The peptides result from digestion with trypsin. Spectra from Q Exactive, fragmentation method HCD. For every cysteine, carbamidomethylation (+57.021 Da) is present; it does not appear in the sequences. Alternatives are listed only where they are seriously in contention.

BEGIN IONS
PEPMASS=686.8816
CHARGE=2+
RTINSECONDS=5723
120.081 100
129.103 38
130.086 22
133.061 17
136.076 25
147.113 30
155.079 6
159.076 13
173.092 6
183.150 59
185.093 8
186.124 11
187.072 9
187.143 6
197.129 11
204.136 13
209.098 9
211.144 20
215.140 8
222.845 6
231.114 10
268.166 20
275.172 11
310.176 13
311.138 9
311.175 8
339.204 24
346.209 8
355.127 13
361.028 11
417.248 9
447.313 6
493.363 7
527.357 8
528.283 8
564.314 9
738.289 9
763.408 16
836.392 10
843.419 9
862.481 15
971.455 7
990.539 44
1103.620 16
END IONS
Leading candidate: ATPLGAVAQFAAAGK [0.99]
PTMs: none
Molecular formula: C62H101N17O18
Theoretical neutral mass: 1371.7510 Da
Mass error: -1.7 ppm
Share of listed intensity explained: 67%
Bonds covered: 11 of 14
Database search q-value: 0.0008
Observed mass: 1371.749 Da
Fragment annotation:
- y1, 147.113
- y2, 204.136
- y3, 275.172
- y4, 346.209
- y5, 417.248
- y6, 564.314
- y8, 763.408
- y9, 862.481
- y11, 990.539
- y12, 1103.620
- b2, 173.092
- y1-H2O, 129.103
- y1-NH3, 130.086
- y2-H2O, 186.124
- b2-H2O, 155.079
- PL-CO internal, 183.150
- PL internal, 211.144
- PLG internal, 268.166
- PLGA internal, 339.204
- imm. F, 120.081